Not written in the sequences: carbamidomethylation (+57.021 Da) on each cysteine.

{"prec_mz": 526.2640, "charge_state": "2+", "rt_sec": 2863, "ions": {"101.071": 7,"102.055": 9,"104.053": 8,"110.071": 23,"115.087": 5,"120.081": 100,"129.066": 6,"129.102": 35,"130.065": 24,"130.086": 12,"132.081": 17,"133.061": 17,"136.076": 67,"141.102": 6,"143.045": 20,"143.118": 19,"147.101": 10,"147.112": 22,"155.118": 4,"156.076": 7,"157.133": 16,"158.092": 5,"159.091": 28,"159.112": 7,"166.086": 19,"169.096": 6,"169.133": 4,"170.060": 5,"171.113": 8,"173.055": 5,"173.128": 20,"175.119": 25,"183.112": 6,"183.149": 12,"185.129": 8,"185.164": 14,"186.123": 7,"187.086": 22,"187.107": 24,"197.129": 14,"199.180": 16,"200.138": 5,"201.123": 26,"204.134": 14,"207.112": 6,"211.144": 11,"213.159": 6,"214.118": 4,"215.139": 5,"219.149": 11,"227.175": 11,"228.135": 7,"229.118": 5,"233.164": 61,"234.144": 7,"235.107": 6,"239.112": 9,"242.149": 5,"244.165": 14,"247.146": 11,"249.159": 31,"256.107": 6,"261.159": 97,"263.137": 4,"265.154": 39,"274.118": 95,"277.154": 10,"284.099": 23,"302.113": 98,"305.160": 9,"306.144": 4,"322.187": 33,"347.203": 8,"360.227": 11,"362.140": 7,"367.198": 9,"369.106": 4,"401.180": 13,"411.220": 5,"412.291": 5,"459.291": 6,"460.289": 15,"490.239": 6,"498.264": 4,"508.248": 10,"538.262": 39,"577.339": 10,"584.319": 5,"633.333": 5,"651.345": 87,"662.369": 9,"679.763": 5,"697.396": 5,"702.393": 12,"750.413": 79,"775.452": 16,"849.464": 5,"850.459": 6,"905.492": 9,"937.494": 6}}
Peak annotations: 175.119 y1+, 322.187 y2+, 538.262 y4+, 651.345 y5+, 750.413 y6+, 302.113 b2+, 401.180 b3+, 158.092 y1-NH3+, 305.160 y2-NH3+, 633.333 y5-H2O+, 367.198 y6-NH3++, 284.099 b2-H2O+, 274.118 a2+, 102.055 Imm-E, 120.081 Imm-F, 159.091 Imm-W
Candidate: DWVLSEFR - high
Precursor mass error: +0.0 ppm; Matched intensity: 37%; Bond coverage: 5 of 7; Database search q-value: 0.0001; Precursor neutral mass: 1050.513 Da; Residues whose order the peaks leave open: D1-W2, S5-E6

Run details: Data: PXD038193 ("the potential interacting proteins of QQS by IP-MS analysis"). Taxonomy: Arabidopsis thaliana. Conditions of this sample: material: anthers; time: flower stage 12-15; genotype: wild type; extract: anti-FLAG immunoprecipitation. Proteins were subjected to digestion with trypsin. Data were collected with HCD fragmentation on LTQ.